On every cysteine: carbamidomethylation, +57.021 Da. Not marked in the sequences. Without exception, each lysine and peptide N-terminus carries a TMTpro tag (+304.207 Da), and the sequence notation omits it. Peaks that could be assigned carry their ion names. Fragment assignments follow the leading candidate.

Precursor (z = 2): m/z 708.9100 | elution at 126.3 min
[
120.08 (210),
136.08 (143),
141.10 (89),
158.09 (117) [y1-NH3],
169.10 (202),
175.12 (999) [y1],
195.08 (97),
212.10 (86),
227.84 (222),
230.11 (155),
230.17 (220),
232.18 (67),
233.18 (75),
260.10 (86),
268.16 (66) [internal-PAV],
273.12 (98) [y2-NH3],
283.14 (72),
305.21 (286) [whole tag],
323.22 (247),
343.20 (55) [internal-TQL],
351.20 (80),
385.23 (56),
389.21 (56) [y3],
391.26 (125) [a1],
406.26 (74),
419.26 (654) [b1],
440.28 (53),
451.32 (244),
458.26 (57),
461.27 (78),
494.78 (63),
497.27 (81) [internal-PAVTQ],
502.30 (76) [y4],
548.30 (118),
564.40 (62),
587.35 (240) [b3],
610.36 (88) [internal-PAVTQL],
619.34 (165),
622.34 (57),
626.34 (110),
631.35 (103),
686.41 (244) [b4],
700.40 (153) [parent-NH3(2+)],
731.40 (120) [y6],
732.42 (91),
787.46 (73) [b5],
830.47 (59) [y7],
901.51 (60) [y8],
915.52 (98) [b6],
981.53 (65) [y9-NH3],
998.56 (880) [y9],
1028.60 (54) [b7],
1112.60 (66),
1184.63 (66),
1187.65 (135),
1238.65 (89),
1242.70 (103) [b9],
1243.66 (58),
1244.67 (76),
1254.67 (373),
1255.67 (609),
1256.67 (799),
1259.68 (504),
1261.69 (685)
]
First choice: NPAVTQLVDR
P(correct): 0.99
Mods: only the fixed ones; Molecular formula: C55[13C]7H106N16[15N]2O19; Precursor mass error: -0.2 ppm; Intensity explained: 41%; Backbone bonds with an ion: 8 of 9; From protein: Carboxypeptidase D (CPD, O75976); Protein's organism: Homo sapiens; Observed mass: 1415.805 Da

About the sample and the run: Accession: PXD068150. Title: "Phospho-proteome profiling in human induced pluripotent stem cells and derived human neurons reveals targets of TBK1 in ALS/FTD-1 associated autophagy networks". The sample originates from Homo sapiens. Protease for the digest: trypsin. For these spectra the fragmentation method was HCD.